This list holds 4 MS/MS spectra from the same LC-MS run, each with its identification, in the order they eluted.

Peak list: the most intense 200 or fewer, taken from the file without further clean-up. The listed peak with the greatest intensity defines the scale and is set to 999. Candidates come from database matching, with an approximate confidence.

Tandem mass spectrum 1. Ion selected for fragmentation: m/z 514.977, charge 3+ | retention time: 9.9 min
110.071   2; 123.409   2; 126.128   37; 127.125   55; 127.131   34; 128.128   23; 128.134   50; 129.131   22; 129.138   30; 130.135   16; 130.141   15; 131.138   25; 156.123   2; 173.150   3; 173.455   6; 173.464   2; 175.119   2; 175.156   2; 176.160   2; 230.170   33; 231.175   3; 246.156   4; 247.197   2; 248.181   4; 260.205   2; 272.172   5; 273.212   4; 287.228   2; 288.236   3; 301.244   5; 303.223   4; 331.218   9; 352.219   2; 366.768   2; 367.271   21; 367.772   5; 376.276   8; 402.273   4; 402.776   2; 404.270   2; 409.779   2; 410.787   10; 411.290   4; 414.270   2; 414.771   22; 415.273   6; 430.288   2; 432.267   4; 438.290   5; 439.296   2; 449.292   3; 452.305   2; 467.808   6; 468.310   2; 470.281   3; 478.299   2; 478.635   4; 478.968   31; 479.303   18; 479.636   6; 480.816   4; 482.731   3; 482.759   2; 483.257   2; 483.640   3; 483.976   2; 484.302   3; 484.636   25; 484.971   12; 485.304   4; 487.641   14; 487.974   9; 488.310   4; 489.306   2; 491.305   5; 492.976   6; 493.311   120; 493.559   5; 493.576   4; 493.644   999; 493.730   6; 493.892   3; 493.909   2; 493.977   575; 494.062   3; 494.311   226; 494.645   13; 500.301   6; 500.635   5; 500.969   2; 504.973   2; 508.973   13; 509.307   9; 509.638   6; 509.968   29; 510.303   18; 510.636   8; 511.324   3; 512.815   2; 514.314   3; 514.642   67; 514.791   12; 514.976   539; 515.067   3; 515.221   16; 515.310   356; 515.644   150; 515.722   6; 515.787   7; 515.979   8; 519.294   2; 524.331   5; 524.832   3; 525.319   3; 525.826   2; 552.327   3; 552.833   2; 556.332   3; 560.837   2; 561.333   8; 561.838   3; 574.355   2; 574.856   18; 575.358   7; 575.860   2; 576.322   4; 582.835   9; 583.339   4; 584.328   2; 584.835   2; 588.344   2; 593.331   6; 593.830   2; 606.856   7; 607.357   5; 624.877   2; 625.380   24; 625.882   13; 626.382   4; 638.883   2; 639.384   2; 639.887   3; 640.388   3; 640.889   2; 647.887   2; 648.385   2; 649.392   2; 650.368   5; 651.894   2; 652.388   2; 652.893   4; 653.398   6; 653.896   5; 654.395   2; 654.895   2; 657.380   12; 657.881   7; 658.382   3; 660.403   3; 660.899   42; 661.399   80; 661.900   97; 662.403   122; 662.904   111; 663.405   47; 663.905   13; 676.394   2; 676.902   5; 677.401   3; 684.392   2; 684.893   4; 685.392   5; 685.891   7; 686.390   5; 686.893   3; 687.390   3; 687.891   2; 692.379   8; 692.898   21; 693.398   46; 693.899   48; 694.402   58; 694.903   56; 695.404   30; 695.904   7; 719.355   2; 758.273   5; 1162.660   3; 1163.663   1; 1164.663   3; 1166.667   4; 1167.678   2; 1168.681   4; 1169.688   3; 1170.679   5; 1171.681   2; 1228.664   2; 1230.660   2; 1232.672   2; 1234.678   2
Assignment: (+229.16)-TTSGM(+15.99)SK(+229.16)K(+229.16)
ID confidence: fairly high, 90%
Share of listed intensity explained: 51%
Taxon: Homo sapiens
Neutral mass: 1541.909 Da
Fragment ions: 376.276 is y1, 367.271 is y2(2+), 410.787 is y3(2+), 484.302 is y4(2+), 512.815 is y5(2+), 556.332 is y6(2+), 606.856 is y7(2+), 331.218 is b1, 432.267 is b2, 519.294 is b3, 576.322 is b4, 584.328 is b7(2+), 402.273 is y3-NH3(2+), 452.305 is y4-CH4SO(2+), 480.816 is y5-CH4SO(2+), 524.331 is y6-CH4SO(2+), 574.856 is y7-CH4SO(2+), 303.223 is a1, 404.270 is a2, 491.305 is a3, 493.644 is precursor-CH4SO(3+), 508.973 is precursor-H2O(3+), 514.976 is precursor(3+), 230.170 is intact tag, 126.128 is tag reporter, 127.125 is tag reporter, 127.131 is tag reporter, 128.128 is tag reporter, 128.134 is tag reporter, 129.131 is tag reporter, 129.138 is tag reporter, 130.135 is tag reporter, 130.141 is tag reporter, 131.138 is tag reporter, 231.175 is intact tag iso1, 367.772 is y2(2+) iso1, 402.776 is y3-NH3(2+) iso1, 411.290 is y3(2+) iso1, 509.307 is precursor-H2O(3+) iso1, 509.638 is precursor-H2O(3+) iso2, 515.310 is precursor(3+) iso1, 515.644 is precursor(3+) iso2, 515.979 is precursor(3+) iso3, 524.832 is y6-CH4SO(2+) iso1, 575.358 is y7-CH4SO(2+) iso1, 575.860 is y7-CH4SO(2+) iso2, 607.357 is y7(2+) iso1

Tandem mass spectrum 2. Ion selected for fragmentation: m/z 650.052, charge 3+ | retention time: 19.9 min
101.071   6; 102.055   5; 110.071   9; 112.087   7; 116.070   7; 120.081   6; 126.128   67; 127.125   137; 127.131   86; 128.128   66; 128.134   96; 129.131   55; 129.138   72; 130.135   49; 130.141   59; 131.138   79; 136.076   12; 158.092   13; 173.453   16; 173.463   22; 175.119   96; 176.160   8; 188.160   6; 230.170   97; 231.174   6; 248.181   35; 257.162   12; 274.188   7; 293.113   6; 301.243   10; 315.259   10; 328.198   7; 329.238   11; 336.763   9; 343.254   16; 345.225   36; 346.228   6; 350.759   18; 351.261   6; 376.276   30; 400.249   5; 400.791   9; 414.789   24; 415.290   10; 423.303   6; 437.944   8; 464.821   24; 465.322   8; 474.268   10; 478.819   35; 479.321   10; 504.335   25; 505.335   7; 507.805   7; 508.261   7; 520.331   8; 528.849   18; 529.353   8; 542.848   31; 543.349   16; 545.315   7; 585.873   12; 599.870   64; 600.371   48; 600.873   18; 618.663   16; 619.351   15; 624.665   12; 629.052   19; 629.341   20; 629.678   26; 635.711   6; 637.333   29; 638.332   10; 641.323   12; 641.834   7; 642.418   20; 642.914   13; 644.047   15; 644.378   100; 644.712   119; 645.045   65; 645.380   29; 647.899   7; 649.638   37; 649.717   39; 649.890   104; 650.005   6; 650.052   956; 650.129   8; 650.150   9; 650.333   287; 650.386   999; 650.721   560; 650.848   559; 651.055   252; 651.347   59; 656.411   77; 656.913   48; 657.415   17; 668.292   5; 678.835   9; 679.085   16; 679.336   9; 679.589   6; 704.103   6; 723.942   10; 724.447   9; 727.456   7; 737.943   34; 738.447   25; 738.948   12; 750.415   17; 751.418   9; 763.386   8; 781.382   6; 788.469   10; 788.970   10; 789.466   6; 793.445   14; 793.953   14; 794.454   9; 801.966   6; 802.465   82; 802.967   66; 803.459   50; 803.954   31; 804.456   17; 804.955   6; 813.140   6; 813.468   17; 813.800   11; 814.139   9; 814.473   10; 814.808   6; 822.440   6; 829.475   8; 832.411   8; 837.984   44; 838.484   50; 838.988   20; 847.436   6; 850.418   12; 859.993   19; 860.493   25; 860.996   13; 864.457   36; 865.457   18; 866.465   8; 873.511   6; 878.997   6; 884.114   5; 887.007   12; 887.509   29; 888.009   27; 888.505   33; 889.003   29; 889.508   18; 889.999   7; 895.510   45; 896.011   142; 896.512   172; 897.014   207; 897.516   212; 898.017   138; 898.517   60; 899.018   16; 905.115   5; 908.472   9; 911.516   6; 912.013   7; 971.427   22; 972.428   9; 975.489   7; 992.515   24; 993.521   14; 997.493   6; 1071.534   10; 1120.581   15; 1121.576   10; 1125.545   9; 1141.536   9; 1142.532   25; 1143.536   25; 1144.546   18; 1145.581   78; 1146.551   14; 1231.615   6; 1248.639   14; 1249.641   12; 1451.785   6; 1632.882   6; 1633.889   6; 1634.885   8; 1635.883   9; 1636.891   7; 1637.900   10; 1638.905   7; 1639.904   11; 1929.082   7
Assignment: (+229.16)-LK(+229.16)QQQNLYEAVR
ID confidence: high, 99%
Share of listed intensity explained: 40%
Taxon: Homo sapiens
Neutral mass: 1947.134 Da
Fragment ions: 175.119 is y1, 274.188 is y2, 345.225 is y3, 474.268 is y4, 637.333 is y5, 750.415 is y6, 864.457 is y7, 992.515 is y8, 1120.581 is y9, 1248.639 is y10, 343.254 is b1, 350.759 is b2(2+), 414.789 is b3(2+), 478.819 is b4(2+), 542.848 is b5(2+), 599.870 is b6(2+), 656.411 is b7(2+), 737.943 is b8(2+), 802.465 is b9(2+), 837.984 is b10(2+), 887.509 is b11(2+), 158.092 is y1-NH3, 257.162 is y2-NH3, 328.198 is y3-NH3, 847.436 is y7-NH3, 975.489 is y8-NH3, 1231.615 is y10-NH3, 647.899 is b7-NH3(2+), 829.475 is b10-NH3(2+), 878.997 is b11-NH3(2+), 315.259 is a1, 644.047 is precursor-H2O(3+), 644.378 is precursor-NH3(3+), 650.052 is precursor(3+), 101.071 is Imm-Q, 102.055 is Imm-E, 112.087 is Imm-R-NH3, 136.076 is Imm-Y, 230.170 is intact tag, 126.128 is tag reporter, 127.125 is tag reporter, 127.131 is tag reporter, 128.128 is tag reporter, 128.134 is tag reporter, 129.131 is tag reporter, 129.138 is tag reporter, 130.135 is tag reporter, 130.141 is tag reporter, 131.138 is tag reporter, 231.174 is intact tag iso1, 346.228 is y3 iso1, 351.261 is b2(2+) iso1, 415.290 is b3(2+) iso1, 479.321 is b4(2+) iso1, 543.349 is b5(2+) iso1, 600.371 is b6(2+) iso1, 600.873 is b6(2+) iso2, 638.332 is y5 iso1, 644.712 is precursor-NH3(3+) iso1, 645.045 is precursor-NH3(3+) iso2, 645.380 is precursor-NH3(3+) iso3, 656.913 is b7(2+) iso1, 657.415 is b7(2+) iso2, 738.447 is b8(2+) iso1, 738.948 is b8(2+) iso2, 751.418 is y6 iso1, 802.967 is b9(2+) iso1, 838.484 is b10(2+) iso1, 838.988 is b10(2+) iso2, 865.457 is y7 iso1, 866.465 is y7 iso2, 888.009 is b11(2+) iso1, 888.505 is b11(2+) iso2, 889.003 is b11(2+) iso3, 993.521 is y8 iso1, 1121.576 is y9 iso1, 1249.641 is y10 iso1
Further peaks fit a co-eluting peptide: (+229.16)-VSEMSSFQR, 2+, precursor 650.33. Ions: 545.315 is b3, 763.386 is b5, 850.418 is b6, 971.427 is y8, 997.493 is b7, 1125.545 is b8

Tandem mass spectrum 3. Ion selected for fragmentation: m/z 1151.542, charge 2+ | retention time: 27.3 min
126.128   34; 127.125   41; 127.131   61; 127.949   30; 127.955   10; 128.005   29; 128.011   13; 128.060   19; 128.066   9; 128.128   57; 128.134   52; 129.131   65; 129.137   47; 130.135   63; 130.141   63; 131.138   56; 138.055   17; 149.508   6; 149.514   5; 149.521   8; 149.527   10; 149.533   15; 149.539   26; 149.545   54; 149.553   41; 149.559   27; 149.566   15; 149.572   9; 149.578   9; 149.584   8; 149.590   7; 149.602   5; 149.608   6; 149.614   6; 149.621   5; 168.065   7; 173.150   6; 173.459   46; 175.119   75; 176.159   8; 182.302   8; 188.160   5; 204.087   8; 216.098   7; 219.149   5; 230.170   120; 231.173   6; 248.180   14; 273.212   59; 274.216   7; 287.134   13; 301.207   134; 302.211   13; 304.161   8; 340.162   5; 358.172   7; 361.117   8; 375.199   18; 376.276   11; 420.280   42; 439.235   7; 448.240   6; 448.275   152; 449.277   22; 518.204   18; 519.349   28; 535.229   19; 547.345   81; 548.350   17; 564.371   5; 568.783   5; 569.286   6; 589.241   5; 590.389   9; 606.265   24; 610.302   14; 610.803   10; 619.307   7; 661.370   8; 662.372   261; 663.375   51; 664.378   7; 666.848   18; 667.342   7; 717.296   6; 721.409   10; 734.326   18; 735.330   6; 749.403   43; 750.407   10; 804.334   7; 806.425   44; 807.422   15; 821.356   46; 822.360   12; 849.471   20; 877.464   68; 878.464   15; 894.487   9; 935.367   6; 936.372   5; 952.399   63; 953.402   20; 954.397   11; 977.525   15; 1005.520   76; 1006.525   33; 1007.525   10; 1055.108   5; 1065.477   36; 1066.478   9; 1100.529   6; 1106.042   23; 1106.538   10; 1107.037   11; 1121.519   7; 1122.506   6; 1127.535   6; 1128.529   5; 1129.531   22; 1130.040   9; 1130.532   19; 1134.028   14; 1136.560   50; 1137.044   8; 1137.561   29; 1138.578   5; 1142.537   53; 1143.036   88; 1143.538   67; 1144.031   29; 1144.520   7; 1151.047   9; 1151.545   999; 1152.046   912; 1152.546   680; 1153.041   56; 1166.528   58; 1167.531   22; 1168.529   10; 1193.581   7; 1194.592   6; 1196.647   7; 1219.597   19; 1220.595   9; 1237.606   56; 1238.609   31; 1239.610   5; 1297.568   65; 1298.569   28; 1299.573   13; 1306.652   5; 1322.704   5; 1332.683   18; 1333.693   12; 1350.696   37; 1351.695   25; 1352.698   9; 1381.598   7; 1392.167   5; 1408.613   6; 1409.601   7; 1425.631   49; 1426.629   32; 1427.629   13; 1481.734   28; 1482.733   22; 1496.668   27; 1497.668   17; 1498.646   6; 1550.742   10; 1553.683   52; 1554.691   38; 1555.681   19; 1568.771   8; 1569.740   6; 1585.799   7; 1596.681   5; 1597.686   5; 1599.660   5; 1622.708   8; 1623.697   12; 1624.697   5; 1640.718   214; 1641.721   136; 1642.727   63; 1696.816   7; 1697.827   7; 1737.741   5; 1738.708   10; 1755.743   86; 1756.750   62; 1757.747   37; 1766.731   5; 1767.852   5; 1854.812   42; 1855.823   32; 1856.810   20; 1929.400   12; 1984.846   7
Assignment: (+229.16)-AFVDSGAQMTIMSQAC(+57.02)AER
ID confidence: high, 99%
Share of listed intensity explained: 88%
Neutral mass: 2301.069 Da
Fragment ions: 175.119 is y1, 304.161 is y2, 375.199 is y3, 535.229 is y4, 606.265 is y5, 734.326 is y6, 821.356 is y7, 952.399 is y8, 1065.477 is y9, 1166.528 is y10, 1297.568 is y11, 1425.631 is y12, 1496.668 is y13, 1553.683 is y14, 1640.718 is y15, 1755.743 is y16, 1854.812 is y17, 301.207 is b1, 448.275 is b2, 547.345 is b3, 662.372 is b4, 749.403 is b5, 806.425 is b6, 877.464 is b7, 1005.520 is b8, 1136.560 is b9, 1237.606 is b10, 1350.696 is b11, 1481.734 is b12, 1568.771 is b13, 1696.816 is b14, 1767.852 is b15, 287.134 is y2-NH3, 358.172 is y3-NH3, 518.204 is y4-NH3, 589.241 is y5-NH3, 717.296 is y6-NH3, 804.334 is y7-NH3, 935.367 is y8-NH3, 1408.613 is y12-NH3, 1622.708 is y15-H2O, 1623.697 is y15-NH3, 1737.741 is y16-H2O, 1738.708 is y16-NH3, 1984.846 is y18-NH3, 1219.597 is b10-H2O, 1332.683 is b11-H2O, 1550.742 is b13-H2O, 273.212 is a1, 420.280 is a2, 519.349 is a3, 721.409 is a5, 849.471 is a7, 977.525 is a8, 1322.704 is a11, 1142.537 is precursor-H2O(2+), 1143.036 is precursor-NH3(2+), 1151.545 is precursor(2+), 216.098 is int. SQ, 361.117 is int. C(+57.02)AE, 230.170 is intact tag, 126.128 is tag reporter, 127.125 is tag reporter, 127.131 is tag reporter, 128.128 is tag reporter, 128.134 is tag reporter, 129.131 is tag reporter, 129.137 is tag reporter, 130.135 is tag reporter, 130.141 is tag reporter, 131.138 is tag reporter, 231.173 is intact tag iso1, 274.216 is a1 iso1, 302.211 is b1 iso1, 449.277 is b2 iso1, 548.350 is b3 iso1, 663.375 is b4 iso1, 664.378 is b4 iso2, 735.330 is y6 iso1, 750.407 is b5 iso1, 807.422 is b6 iso1, 822.360 is y7 iso1, 878.464 is b7 iso1, 936.372 is y8-NH3 iso1, 953.402 is y8 iso1, 954.397 is y8 iso2, 1006.525 is b8 iso1, 1007.525 is b8 iso2, 1066.478 is y9 iso1, 1137.561 is b9 iso1, 1143.538 is precursor-NH3(2+) iso1, 1144.031 is precursor-NH3(2+) iso2, 1152.046 is precursor(2+) iso1, 1152.546 is precursor(2+) iso2, 1153.041 is precursor(2+) iso3, 1167.531 is y10 iso1, 1168.529 is y10 iso2, 1220.595 is b10-H2O iso1, 1238.609 is b10 iso1, 1239.610 is b10 iso2, 1298.569 is y11 iso1, 1299.573 is y11 iso2, 1333.693 is b11-H2O iso1, 1351.695 is b11 iso1, 1352.698 is b11 iso2, 1426.629 is y12 iso1, 1427.629 is y12 iso2, 1482.733 is b12 iso1, 1497.668 is y13 iso1, 1554.691 is y14 iso1, 1624.697 is y15-NH3 iso1, 1641.721 is y15 iso1, 1642.727 is y15 iso2, 1697.827 is b14 iso1, 1756.750 is y16 iso1, 1757.747 is y16 iso2, 1855.823 is y17 iso1

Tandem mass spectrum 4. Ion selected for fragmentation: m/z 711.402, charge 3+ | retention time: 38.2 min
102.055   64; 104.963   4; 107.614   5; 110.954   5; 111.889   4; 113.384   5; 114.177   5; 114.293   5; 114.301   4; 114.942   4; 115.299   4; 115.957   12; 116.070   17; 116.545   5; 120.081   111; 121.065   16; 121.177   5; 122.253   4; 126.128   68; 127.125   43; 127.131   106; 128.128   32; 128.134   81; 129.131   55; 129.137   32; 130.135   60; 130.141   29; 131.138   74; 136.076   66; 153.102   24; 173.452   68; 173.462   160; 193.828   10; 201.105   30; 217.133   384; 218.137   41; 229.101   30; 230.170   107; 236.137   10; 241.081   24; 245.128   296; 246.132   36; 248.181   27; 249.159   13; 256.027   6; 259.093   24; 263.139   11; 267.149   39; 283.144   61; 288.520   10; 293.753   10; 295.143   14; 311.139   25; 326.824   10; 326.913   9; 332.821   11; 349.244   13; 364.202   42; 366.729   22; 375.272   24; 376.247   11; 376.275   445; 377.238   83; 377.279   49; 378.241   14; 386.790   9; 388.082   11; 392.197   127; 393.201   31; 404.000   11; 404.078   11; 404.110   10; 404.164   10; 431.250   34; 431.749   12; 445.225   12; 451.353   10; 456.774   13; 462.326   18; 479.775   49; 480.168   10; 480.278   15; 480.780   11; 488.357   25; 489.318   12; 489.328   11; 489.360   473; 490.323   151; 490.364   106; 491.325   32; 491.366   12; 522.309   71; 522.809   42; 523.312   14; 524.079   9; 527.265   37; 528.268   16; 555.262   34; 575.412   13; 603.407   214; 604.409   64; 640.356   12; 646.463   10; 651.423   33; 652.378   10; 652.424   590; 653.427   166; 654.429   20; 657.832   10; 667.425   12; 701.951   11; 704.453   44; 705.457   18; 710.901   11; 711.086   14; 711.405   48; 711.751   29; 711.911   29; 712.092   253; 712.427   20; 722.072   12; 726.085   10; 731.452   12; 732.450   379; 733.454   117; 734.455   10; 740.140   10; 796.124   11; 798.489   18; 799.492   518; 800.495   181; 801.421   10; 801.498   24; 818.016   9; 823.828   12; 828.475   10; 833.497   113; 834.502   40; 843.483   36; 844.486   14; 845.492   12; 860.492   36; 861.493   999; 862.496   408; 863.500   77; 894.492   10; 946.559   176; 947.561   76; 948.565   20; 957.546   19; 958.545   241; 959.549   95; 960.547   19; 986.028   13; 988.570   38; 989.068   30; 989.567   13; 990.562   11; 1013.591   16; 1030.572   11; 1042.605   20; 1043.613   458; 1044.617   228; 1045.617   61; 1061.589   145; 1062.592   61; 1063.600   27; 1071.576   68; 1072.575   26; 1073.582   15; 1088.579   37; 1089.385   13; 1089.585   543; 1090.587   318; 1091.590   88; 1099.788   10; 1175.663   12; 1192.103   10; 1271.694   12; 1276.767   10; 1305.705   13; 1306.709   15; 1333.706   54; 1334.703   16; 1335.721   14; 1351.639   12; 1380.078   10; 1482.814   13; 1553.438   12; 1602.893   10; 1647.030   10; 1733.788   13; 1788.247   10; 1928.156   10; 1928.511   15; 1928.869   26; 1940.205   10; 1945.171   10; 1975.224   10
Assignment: (+229.16)-FLLEEPMPFFYLK(+229.16)
ID confidence: high, 99%
Share of listed intensity explained: 84%
Taxon: Homo sapiens
Neutral mass: 2131.184 Da
Fragment ions: 376.275 is y1, 489.360 is y2, 652.424 is y3, 799.492 is y4, 946.559 is y5, 1043.613 is y6, 522.309 is y6(2+), 377.238 is b1, 490.323 is b2, 603.407 is b3, 732.450 is b4, 861.493 is b5, 958.545 is b6, 1089.585 is b7, 1333.706 is b9, 843.483 is b5-H2O, 1071.576 is b7-H2O, 349.244 is a1, 462.326 is a2, 575.412 is a3, 704.453 is a4, 833.497 is a5, 1061.589 is a7, 1305.705 is a9, 711.405 is precursor(3+), 201.105 is int. PM-CO, 217.133 is int. PF-CO, 229.101 is int. PM, 241.081 is int. EE-H2O, 245.128 is int. PF, 259.093 is int. EE, 267.149 is int. FF-CO, 283.144 is int. FY-CO, 295.143 is int. FF, 311.139 is int. FY, 392.197 is int. PFF, 555.262 is int. PFFY, 102.055 is Imm-E, 120.081 is Imm-F, 136.076 is Imm-Y, 230.170 is intact tag, 126.128 is tag reporter, 127.125 is tag reporter, 127.131 is tag reporter, 128.128 is tag reporter, 128.134 is tag reporter, 129.131 is tag reporter, 129.137 is tag reporter, 130.135 is tag reporter, 130.141 is tag reporter, 131.138 is tag reporter, 218.137 is int. PF-CO iso1, 246.132 is int. PF iso1, 377.279 is y1 iso1, 378.241 is b1 iso1, 393.201 is int. PFF iso1, 490.364 is y2 iso1, 491.325 is b2 iso1, 491.366 is y2 iso2, 522.809 is y6(2+) iso1, 523.312 is y6(2+) iso2, 604.409 is b3 iso1, 653.427 is y3 iso1, 654.429 is y3 iso2, 705.457 is a4 iso1, 733.454 is b4 iso1, 734.455 is b4 iso2, 800.495 is y4 iso1, 801.498 is y4 iso2, 834.502 is a5 iso1, 844.486 is b5-H2O iso1, 845.492 is b5-H2O iso2, 862.496 is b5 iso1, 863.500 is b5 iso2, 947.561 is y5 iso1, 948.565 is y5 iso2, 959.549 is b6 iso1, 960.547 is b6 iso2, 1044.617 is y6 iso1, 1045.617 is y6 iso2, 1062.592 is a7 iso1, 1063.600 is a7 iso2, 1072.575 is b7-H2O iso1, 1073.582 is b7-H2O iso2, 1090.587 is b7 iso1, 1091.590 is b7 iso2, 1306.709 is a9 iso1, 1334.703 is b9 iso1

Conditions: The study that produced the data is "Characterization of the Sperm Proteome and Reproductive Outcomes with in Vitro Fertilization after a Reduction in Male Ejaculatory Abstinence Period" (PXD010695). Sample from Homo sapiens. Sperm proteins digested with trypsin; label-free LC-MS/MS proteomics and analysis of lysine modifications (trimethyl, butyryl, propionyl, malonyl). Sample details: material: sperm from semen; clinical group: normal. The digest was prepared with trypsin. The fragmentation method was HCD, and the measurements were made on Orbitrap Fusion.